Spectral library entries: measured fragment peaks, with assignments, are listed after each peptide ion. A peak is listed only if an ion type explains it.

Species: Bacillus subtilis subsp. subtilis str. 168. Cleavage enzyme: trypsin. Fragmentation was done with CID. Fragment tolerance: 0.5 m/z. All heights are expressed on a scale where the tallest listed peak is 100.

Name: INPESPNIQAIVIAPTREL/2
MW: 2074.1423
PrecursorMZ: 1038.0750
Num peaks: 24
615.41 16 y5
616.42 3 y5+i
686.45 23 y6
687.49 5 y6+i
799.55 10 y7
898.66 11 y8
924.82 100 y17^2
976.71 10 b9-NH3
981.84 3 y18^2
1011.65 6 y9
1082.76 3 y10
1177.67 5 b11
1210.74 5 y11
1276.85 6 b12
1372.87 3 b13-NH3
1389.75 10 b13
1390.87 6 b13+i
1443.72 3 b14-NH3
1460.97 6 b14
1462.01 4 b14+i
1535.07 9 y14
1536.12 6 y14+i
1622.08 6 y15
1623.18 4 y15+i
Confidence in the match: 99%

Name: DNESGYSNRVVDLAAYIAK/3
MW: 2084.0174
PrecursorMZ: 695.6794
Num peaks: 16
494.43 9 y4
561.89 16 b10^2
565.46 13 y5
611.36 15 b11^2
636.51 18 y6
667.15 19 y12^2
710.64 26 y13^2
752.05 17 b14-H2O^2
761.22 12 b14^2
792.15 15 y14^2
820.59 41 y15^2
850.45 10 b8-NH3
864.42 100 y8 or y16^2
928.72 50 y17^2
963.67 17 y9
964.80 11 y9+i
Confidence in the match: 99%